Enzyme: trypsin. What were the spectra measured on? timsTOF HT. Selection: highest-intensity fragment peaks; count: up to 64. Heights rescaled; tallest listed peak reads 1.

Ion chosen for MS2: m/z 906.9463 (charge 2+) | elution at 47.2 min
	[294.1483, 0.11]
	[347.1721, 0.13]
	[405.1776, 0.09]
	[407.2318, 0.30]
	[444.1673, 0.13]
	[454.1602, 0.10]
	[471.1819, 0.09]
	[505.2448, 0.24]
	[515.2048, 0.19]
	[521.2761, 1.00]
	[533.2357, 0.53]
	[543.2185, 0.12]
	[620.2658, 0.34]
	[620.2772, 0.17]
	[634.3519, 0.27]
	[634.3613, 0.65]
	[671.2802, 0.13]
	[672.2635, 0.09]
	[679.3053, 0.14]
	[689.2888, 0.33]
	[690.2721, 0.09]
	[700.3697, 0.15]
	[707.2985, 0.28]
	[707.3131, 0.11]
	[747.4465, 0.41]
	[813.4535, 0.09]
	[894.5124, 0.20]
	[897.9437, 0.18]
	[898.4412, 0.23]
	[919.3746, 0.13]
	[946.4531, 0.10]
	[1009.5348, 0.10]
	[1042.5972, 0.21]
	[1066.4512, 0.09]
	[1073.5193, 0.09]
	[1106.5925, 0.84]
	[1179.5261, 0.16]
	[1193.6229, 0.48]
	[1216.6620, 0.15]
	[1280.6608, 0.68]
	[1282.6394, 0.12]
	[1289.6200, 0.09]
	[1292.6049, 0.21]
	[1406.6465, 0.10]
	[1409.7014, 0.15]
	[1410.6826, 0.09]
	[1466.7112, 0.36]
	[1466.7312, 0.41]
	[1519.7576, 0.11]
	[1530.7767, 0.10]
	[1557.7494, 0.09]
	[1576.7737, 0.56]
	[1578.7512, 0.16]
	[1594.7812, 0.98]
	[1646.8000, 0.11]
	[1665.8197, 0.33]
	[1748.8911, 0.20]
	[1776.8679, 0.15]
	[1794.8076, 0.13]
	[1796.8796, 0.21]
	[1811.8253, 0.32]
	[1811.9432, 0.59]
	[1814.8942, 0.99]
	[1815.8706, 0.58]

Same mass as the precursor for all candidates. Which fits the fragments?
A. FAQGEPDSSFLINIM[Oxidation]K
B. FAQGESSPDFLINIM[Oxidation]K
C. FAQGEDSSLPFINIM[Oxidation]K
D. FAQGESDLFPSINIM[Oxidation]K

Which one? B, FAQGESSPDFLINIM[Oxidation]K. Looking at matched b and y ions, we get 19 for A, 24 for B, 15 for C and 17 for D.

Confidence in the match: 0.99
Fragment annotation:
* 294.15 = y2
* 407.23 = y3
* 521.28 = y4
* 634.36 = y5
* 747.45 = y6
* 894.51 = y7
* 1009.53 = y8
* 1106.59 = y9
* 1193.62 = y10
* 1280.66 = y11
* 1409.70 = y12
* 1466.71 = y13
* 1594.78 = y14
* 1665.82 = y15
* 347.17 = b3
* 533.24 = b5
* 620.27 = b6
* 707.30 = b7
* 919.37 = b9
* 1066.45 = b10
* 1179.53 = b11
* 1292.60 = b12
* 1406.65 = b13
* 1519.76 = b14
* 1042.60 = y9-CH4SO
* 1216.66 = y11-CH4SO
* 1530.78 = y14-CH4SO
* 1576.77 = y14-H2O
* 689.29 = b7-H2O
* 690.27 = b7-NH3
* 505.24 = a5
* 679.31 = a7
* 897.94 = parent-H2O^2
* 898.44 = parent-NH3^2
* 700.37 = int PDFLIN